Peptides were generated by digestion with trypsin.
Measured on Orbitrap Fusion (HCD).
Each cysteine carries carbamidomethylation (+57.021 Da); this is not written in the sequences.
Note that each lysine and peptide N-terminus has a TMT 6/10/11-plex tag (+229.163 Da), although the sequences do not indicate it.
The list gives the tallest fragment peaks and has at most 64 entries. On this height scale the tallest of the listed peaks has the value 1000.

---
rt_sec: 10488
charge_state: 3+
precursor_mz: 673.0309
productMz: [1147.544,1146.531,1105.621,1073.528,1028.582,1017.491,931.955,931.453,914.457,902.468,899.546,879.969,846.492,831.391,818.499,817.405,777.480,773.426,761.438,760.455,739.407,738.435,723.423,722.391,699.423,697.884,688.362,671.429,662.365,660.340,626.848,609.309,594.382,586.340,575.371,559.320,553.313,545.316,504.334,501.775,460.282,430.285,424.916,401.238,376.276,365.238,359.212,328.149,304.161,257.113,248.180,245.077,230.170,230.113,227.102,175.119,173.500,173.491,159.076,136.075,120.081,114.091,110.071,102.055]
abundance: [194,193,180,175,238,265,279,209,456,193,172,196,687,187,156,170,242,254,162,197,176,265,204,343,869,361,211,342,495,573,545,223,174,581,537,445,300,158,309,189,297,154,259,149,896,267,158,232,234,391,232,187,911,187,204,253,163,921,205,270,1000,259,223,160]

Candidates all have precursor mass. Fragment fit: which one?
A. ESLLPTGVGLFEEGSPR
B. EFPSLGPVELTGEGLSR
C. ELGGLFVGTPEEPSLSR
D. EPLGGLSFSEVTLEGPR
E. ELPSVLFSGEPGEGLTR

C - ELGGLFVGTPEEPSLSR.

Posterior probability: 0.99
Fragment ions: 175.12 y1+ +R, 559.32 y5+, 688.36 y6+ +E, 817.41 y7+ +E, 914.46 y8+ +P, 359.21 b1+ +E, 586.34 b4+ +LGG, 699.42 b5+ +L, 846.49 b6+ +F, 671.43 a5+, 818.50 a6+, 328.15 int(TPE), 102.06 imm E, 120.08 imm F, 230.17 intact tag